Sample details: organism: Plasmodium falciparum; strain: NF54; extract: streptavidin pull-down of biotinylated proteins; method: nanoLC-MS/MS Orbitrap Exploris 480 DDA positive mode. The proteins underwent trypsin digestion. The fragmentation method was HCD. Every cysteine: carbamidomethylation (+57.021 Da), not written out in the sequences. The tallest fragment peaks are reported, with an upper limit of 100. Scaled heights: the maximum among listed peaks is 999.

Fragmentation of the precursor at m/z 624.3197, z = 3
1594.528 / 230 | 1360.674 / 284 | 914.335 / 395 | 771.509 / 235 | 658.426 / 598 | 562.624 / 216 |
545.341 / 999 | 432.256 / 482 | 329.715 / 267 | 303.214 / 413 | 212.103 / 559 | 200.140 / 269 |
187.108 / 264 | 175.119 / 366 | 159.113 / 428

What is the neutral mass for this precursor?
Computed: 1869.937 Da. Method: (m/z − 1.00728) × 3.

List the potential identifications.
VSPNIDDEDDIIIEKR, near certain, 99%

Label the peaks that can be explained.
175.119 = y1, 303.214 = y2, 432.256 = y3, 545.341 = y4, 658.426 = y5, 329.715 = y5 2+, 771.509 = y6, 187.108 = b2, 159.113 = a2, 212.103 = int PN

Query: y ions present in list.
y1, y2, y3, y4, y5 and y6.